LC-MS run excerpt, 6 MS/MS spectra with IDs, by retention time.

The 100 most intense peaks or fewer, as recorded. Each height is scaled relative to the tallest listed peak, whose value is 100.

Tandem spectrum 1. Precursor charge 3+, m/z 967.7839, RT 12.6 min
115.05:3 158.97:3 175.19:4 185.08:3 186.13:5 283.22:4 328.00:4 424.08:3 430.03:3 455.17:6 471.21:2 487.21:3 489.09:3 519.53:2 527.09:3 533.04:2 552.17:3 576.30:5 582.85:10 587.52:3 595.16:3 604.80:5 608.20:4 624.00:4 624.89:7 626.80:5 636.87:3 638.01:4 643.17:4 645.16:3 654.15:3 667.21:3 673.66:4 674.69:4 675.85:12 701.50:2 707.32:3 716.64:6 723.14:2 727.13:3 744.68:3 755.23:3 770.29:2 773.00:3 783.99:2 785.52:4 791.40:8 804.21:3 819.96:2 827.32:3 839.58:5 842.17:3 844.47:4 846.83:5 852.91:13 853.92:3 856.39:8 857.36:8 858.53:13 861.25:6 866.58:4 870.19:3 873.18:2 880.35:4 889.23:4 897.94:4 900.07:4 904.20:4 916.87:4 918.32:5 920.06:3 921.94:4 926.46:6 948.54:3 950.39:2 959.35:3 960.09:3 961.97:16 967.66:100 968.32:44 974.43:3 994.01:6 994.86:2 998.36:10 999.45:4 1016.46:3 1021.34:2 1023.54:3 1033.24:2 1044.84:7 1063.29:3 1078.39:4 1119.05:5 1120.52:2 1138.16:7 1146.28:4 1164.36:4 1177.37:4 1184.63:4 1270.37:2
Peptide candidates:
1) RDEEPAATGAPETPEADGGGHTTSHAALR - very high
Formula: C118H185N39O47 | Precursor error: +0.5 ppm | Explained intensity: 22% | Protein: QKR58E-1 (qkr58E-1, O44435) | Residues whose order the peaks leave open: R1-E4, A6-T8, G9-A10, P11-E12, T13-E15, A16-D17, G20-H21, T23-H25, A26-L28
Fragment annotation: y1 (175.19); y4 (430.03); y7 (755.23); y8 (856.39); y12 (1164.36); y12++ (582.85); y14++ (675.85); y17++ (839.58); y21++ (1016.46); y24++ (1138.16); y25+++ (791.40); b8 (870.19); b10 (998.36); b18++ (897.94); b19++ (926.46); b21++ (1023.54); b22+++ (716.64); b11-NH3 (1078.39); precursor-H2O+++ (961.97); b10 13C (999.45)

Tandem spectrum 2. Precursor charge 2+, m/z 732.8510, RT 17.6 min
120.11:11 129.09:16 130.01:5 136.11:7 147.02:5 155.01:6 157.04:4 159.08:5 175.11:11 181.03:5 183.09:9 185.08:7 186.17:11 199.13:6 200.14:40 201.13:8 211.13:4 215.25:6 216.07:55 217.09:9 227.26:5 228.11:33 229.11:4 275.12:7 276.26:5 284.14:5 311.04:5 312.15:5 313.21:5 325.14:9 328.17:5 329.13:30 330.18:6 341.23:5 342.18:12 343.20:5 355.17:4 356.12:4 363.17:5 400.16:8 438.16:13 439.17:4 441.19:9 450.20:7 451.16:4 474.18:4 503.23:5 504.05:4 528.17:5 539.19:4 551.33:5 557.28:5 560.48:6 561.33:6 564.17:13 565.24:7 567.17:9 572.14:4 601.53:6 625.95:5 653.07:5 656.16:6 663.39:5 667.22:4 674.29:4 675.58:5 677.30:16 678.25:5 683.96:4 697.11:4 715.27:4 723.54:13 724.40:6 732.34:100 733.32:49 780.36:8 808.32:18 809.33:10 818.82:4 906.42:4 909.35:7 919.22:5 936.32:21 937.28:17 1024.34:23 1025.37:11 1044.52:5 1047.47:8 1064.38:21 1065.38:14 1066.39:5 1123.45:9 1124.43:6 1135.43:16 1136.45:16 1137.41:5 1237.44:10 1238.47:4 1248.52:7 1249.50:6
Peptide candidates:
1) NLNVDENVEYGAK - very high
Formula: C62H97N17O24 | Precursor error: -1.2 ppm | Explained intensity: 26% | Residues whose order the peaks leave open: N1-L2, N7-V8, G11-A12
Fragment annotation: y1 (147.02); y3 (275.12); y4 (438.16); y5 (567.17); y7 (780.36); y8 (909.35); y9 (1024.34); y10 (1123.45); y11 (1237.44); b2 (228.11); b3 (342.18); b4 (441.19); y1-H2O (129.09); b2-NH3 (211.13); b3-NH3 (325.14); b5-NH3 (539.19); b6-H2O (667.22); a2 (200.14); a5 (528.17); imm(Y) (136.11); y4 13C (439.17); y9 13C (1025.37); y10 13C (1124.43); y11 13C (1238.47)

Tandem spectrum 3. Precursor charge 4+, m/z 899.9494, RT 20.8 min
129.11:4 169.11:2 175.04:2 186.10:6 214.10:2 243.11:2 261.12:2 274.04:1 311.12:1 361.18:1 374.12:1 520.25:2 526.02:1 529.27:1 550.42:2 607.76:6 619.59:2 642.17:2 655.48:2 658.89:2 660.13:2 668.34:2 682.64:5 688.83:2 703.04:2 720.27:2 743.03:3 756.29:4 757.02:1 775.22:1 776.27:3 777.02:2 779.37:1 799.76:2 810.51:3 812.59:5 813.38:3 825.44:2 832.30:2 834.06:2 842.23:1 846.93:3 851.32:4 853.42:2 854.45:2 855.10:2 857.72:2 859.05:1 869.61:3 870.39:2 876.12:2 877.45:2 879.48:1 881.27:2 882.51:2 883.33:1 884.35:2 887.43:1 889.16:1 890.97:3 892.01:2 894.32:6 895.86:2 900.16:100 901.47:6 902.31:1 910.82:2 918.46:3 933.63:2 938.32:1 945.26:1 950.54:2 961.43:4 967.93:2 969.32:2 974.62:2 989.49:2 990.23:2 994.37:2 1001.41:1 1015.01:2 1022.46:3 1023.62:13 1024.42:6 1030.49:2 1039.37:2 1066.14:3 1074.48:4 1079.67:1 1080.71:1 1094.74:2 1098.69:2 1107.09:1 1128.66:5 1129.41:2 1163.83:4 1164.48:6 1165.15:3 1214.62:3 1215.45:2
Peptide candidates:
1) NVPGTISNSVSITPALPLSQSHQNQHNDQKNDR - very high
Formula: C149H242N50O54 | Precursor error: -1.2 ppm | Explained intensity: 15% | Protein: Simjang, isoform E (simj, M9PF79) | Residues whose order the peaks leave open: N1-V2, G4-I12, P14-L16, P17-Q23, N24-N27, D28-D32
Fragment annotation: y1 (175.04); y6 (775.22); y17++ (1023.62); y17+++ (682.64); y20++ (1164.48); y21++ (1214.62); y31+++ (1128.66); b2 (214.10); b3 (311.12); b23++ (1165.15); b9-NH3 (853.42); a2 (186.10)

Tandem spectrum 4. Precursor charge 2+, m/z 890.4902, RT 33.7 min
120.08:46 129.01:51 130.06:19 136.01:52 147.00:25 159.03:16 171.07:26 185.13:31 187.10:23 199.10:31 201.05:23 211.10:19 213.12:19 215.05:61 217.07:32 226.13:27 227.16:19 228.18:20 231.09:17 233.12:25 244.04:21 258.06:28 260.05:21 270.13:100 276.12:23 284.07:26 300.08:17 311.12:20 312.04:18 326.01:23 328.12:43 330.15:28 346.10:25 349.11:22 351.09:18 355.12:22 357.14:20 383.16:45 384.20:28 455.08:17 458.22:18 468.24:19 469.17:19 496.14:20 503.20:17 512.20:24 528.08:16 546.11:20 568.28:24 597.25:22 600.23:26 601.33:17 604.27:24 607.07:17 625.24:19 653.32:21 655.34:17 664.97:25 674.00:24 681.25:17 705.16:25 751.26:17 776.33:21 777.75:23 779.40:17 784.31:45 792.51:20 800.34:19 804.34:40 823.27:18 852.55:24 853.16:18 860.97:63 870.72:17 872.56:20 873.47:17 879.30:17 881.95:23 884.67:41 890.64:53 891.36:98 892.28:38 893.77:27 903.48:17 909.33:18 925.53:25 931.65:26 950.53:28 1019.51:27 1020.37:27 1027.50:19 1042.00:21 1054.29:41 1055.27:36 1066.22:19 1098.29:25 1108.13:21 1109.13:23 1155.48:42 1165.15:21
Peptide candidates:
1) GLVLLETYSSLTGDALK - very high
Formula: C80H134N18O27 | Precursor error: -0.4 ppm | Explained intensity: 20% | Protein: TRPL translocation defect protein 14 (Ttd14, Q7K556) | Residues whose order the peaks leave open: G1-L2, Y8-S9, S10-L11, G13-A15
Fragment annotation: y1 (147.00); y2 (260.05); y5 (503.20); y6 (604.27); y8 (804.34); y10 (1054.29); y11 (1155.48); b2 (171.07); b3 (270.13); b4 (383.16); b5 (496.14); b6 (625.24); y1-H2O (129.01); a5 (468.24); imm(Y) (136.01)

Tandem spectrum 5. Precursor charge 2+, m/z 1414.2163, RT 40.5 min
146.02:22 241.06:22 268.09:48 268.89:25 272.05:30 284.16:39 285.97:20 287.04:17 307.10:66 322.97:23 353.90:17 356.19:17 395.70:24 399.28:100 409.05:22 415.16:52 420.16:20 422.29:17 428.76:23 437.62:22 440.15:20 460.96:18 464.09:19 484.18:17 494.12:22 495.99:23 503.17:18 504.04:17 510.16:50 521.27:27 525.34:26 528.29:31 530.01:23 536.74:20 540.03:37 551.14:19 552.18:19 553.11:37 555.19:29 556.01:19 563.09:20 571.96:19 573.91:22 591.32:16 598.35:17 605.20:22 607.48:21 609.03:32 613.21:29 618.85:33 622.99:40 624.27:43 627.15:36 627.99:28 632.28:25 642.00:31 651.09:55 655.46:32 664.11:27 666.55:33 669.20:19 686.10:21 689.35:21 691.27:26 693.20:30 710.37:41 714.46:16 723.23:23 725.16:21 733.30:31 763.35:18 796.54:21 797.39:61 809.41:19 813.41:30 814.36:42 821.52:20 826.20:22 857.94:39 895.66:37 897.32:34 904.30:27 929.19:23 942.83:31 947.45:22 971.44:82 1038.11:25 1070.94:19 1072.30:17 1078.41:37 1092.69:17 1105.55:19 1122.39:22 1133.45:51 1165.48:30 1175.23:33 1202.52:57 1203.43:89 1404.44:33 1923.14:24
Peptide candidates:
1) ATILEIVGDLPDADMAPPENVLFVC[Carbamidomethyl]K - high
Formula: C126H203N29O40S2 | Precursor error: -0.1 ppm | Explained intensity: 19% | Protein: Peptidyl-prolyl cis-trans isomerase (Ppil4, Q9XYZ6) | Residues whose order the peaks leave open: A1-I3, I6-G8, D9-P11, D12-A16, P18-V21, F23-V24, C25-K26
Fragment annotation: y2 (307.10); y4 (553.11); y5 (666.55); y9 (1105.55); y10 (1202.52); b3 (285.97); b4 (399.28); b5 (528.29); b8 (797.39); b11 (1122.39); b3-H2O (268.09); b5-H2O (510.16); a6 (613.21)

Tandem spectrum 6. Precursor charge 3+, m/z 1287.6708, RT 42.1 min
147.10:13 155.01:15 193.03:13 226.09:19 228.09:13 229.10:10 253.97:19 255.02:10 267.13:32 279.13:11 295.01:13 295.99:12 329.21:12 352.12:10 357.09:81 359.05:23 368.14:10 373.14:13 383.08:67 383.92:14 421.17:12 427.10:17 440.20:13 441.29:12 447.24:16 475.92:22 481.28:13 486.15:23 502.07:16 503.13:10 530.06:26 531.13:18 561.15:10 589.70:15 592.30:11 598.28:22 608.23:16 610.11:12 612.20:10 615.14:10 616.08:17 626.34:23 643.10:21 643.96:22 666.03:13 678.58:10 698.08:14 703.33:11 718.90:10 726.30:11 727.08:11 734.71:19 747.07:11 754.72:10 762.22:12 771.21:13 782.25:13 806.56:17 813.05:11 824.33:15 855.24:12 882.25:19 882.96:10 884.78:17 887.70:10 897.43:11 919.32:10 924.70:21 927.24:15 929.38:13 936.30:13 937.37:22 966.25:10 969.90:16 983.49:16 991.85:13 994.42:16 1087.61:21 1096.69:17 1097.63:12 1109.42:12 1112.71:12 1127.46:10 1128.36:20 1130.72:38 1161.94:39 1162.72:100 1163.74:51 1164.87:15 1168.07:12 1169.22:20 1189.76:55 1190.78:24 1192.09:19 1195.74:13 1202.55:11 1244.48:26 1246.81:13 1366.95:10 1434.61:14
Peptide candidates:
1) YMPGVEFLGATDSAVPC[Carbamidomethyl]AM[Oxidation]LLNLAQVLQEQLKPLK - very high
Formula: C173H282N42O51S3 | Precursor error: -0.5 ppm | Explained intensity: 23% | Residues whose order the peaks leave open: Y1-M2, P3-F7, A10-V15, P16-Q25, Q28-E29, L31-K32, P33-L34
Fragment annotation: y1 (147.10); y3 (357.09); y5 (598.28); y6 (726.30); y8 (983.49); y9 (1096.69); y10 (1195.74); y20++ (1161.94); y33+++ (1189.76); b2 (295.01); b7 (824.33); b8 (937.37); b9 (994.42); b5-H2O (530.06); b8-H2O (919.32); a2 (267.13); y9 13C (1097.63)

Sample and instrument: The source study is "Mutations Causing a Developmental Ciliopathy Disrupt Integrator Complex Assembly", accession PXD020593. Organisms in this study: Drosophila melanogaster and Homo sapiens. Sample conditions: strain: S2. The digestion used trypsin. Acquisition was done on Orbitrap Fusion. Fragment tolerance: 0.5 m/z.